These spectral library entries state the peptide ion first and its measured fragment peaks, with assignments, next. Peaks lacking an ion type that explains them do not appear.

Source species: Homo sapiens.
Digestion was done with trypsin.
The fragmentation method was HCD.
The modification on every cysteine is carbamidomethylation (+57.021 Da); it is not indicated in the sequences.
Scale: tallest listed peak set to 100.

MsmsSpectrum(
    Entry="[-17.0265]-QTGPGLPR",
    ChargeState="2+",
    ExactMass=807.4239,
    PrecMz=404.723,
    mass=[127.088,155.083,175.120,185.093,195.078,212.105,213.089,254.164,255.147,270.171,272.174,298.681,325.190,339.169,367.164,385.259,395.718,396.190,424.186,442.281,539.335,596.357],
    RelativeIntensity=[10,8,14,2,9,4,3,3,7,44,100,6,1,6,7,11,2,24,29,50,14,10],
    assignment=["internal GP-CO","internal GP","y1","a2","b2-H2O","internal GPG","b2","y2-H2O","y2-NH3","y5++","y2","y6++","internal GPGL","a4","b4","y3","parent-H2O++","a5","b5","y4","y5","y6"]
)
Conf.: near certain

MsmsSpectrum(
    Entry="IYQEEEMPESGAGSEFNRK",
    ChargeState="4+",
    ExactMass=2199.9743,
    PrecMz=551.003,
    mass=[101.071,102.056,104.053,120.081,129.103,130.087,136.076,147.114,199.109,227.102,241.082,249.160,258.108,259.094,277.157,282.666,292.129,314.135,405.214,417.256,419.215,426.875,483.250,516.194,526.761,534.258,564.328,582.275,591.282,630.801,631.299,639.809,645.283,705.324,764.346,792.341,837.425,1052.511],
    RelativeIntensity=[9,28,42,17,16,12,28,24,25,25,14,16,10,4,4,4,5,5,7,4,10,69,16,4,42,8,11,15,19,10,11,100,5,9,4,22,18,20],
    assignment=["imm. Q","imm. E","imm. M","imm. F","y1-H2O","y1-NH3","imm. Y","y1","internal PE-CO","internal PE","internal EE-H2O","a2","internal QE","internal EE","b2","y4++","internal YQ","internal PES","b3","y3","y7++","y12+++","y9++","internal QEEE","y10++","b4","y4","y11-H2O++","y11++","y12-H2O++","y12-NH3++","y12++","b5-H2O","y13++","a6","b6","y7","y10"]
)
Conf.: near certain

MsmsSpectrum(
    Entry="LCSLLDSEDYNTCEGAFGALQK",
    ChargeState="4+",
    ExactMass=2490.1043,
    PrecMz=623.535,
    mass=[101.072,102.056,120.081,129.103,130.087,133.044,136.076,147.113,173.129,199.072,201.123,203.067,216.098,217.082,229.120,242.151,245.077,257.161,258.145,262.086,274.125,275.172,278.113,314.097,332.110,332.196,343.144,347.102,361.154,388.256,429.232,456.228,459.291,474.240,516.316,559.325,587.323,663.383,702.350,734.422,791.440,920.486],
    RelativeIntensity=[8,36,100,18,9,13,43,15,9,13,13,12,7,12,10,9,7,6,12,6,12,12,6,8,7,13,17,7,20,12,6,17,9,27,45,7,11,39,13,12,31,17],
    assignment=["imm. Q","imm. E","imm. F","y1-H2O","y1-NH3","imm. C(cam)","imm. Y","y1","internal SL-CO","internal SE-H2O","internal SL","internal DS","internal NT","internal SE","internal LD","internal LQ","internal ED","y2-H2O","y2-NH3","internal TC","b2","y2","internal YN","internal DSE-H2O","internal DSE","y6++","b3-H2O","internal CEG","b3","y3","internal SLLD","b4-H2O","y4","b4","y5","a5","b5","y6","b6","y7","y8","y9"]
)
Conf.: near certain

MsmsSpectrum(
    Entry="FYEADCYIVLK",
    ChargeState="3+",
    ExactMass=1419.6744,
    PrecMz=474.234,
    mass=[102.056,120.081,129.103,130.087,133.043,136.076,147.113,183.077,185.165,201.087,213.160,236.679,242.186,249.160,260.197,265.119,276.064,277.155,283.145,293.115,296.106,298.103,311.140,316.115,324.101,326.244,347.102,359.266,364.151,376.224,398.224,437.186,440.183,472.350,479.176,511.222,608.234,626.246,635.413,786.272,795.437,949.336],
    RelativeIntensity=[5,35,23,21,19,100,42,2,19,3,15,1,6,7,43,4,3,10,34,6,4,5,18,1,4,1,1,30,5,8,2,3,14,34,4,8,1,8,18,4,3,1],
    assignment=["imm. E","imm. F","y1-H2O","y1-NH3","imm. C(cam)","imm. Y","y1","internal EA-H2O","internal IV-CO","internal EA","internal IV","y4++","y2-H2O","internal YI-CO","y2","internal YE-CO","internal DC","internal YI","a2","internal YE","internal CY-CO","internal EAD-H2O","b2","internal EAD","internal CY","internal IVL","internal ADC","y3","internal YEA","internal YIV","y6++","internal CYI","b3","y4","internal YEAD","b4","b5-H2O","b5","y5","b6","y6","b7"]
)
Conf.: near certain